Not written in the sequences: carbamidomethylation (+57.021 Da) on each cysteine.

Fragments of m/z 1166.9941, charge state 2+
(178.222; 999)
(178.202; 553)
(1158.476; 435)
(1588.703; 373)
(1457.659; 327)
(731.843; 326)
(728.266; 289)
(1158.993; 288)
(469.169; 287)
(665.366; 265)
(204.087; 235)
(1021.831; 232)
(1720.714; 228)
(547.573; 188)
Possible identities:
1. QGENGQMMSCTCLGNGKGEFK, uncertain, 60%
Precursor neutral mass: 2331.974 Da
Fragment annotation: 1158.476 is prec-NH3^2, 1588.703 is y14, 1457.659 is y13, 728.266 is b7-NH3, 469.169 is b5-NH3, 665.366 is y6

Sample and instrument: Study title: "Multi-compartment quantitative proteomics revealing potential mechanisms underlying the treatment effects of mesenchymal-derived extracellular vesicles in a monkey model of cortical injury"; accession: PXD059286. Taxonomy: Macaca mulatta. Conditions of this sample: material: depleted plasma; health: cortical injury of primary motor cortex; time: 14 days after injury (before second infusion). Protease for the digest: trypsin. Setup: Orbitrap Fusion Lumos, HCD.